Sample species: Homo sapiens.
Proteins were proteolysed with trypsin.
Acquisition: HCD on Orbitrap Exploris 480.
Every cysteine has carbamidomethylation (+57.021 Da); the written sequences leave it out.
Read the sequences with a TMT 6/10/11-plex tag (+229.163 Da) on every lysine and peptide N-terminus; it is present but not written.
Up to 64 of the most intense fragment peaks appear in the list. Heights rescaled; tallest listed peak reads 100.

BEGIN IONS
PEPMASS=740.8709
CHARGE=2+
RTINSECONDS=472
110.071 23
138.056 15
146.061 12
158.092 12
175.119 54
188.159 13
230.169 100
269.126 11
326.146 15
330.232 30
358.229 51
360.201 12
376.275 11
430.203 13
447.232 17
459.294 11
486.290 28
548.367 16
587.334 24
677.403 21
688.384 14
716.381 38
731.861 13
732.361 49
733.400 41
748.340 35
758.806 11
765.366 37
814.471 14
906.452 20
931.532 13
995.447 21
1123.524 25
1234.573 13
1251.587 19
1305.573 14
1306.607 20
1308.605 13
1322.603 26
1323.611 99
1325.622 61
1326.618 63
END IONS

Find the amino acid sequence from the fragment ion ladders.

Since the precursor at m/z 740.8709 has charge 2+, its neutral mass is 1479.727 Da.

y-ion ladder, read starting at the C-terminus, from H2O plus a proton (19.018):
y1 175.119: +156.101 = R
y3 360.201: +185.082 = a gap that could be A + N, or G + Q
y4 447.232: +87.031 = S
y ion 765.366: +318.134 = a stretch of undetermined residues
y ion 995.447: +230.081 = a gap that could be E + T
y ion 1123.524: +128.077 = Q
Remainder from the last y ion to MH+: 357.21 = Q with the terminal +229.16

b fragments, read from the N-terminus, starting with one proton (1.007):
b1 358.229: +357.222 = Q with the terminal +229.16
b2 486.290: +128.061 = Q
b3 587.334: +101.044 = T
b4 716.381: +129.047 = E
b5 906.452: +190.071 = W(+3.99)
b ion 1306.607: +400.155 = a stretch of undetermined residues
From the last b ion up to MH+ less water: 156.12 = R

From b 906.452, y 447.232 and the neutral mass: 128.06 = Q

So far the sequence reads QQTEW(kyn)QS<185.082>R, with masses in place of the unread parts.

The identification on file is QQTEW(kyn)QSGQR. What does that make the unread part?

185.082: GQ, 185.080 by calculation
Its calculated mass is 1479.727 Da, and the precursor gives 1479.727.

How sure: 90%
Marked peaks:
  230.169 tag ion
  175.119 y(1)
  358.229 b(1)
  732.361 prec-NH3^2
  716.381 b(4)
  765.366 y(6)
  748.340 y(6)-NH3
  330.232 a(1)
  486.290 b(2)
  1123.524 y(9)
  587.334 b(3)
  995.447 y(8)
  906.452 b(5)
  1306.607 b(9)
  447.232 y(4)
  688.384 a(4)
  430.203 y(4)-NH3
  731.861 prec-H2O^2
  360.201 y(3)
  158.092 y(1)-NH3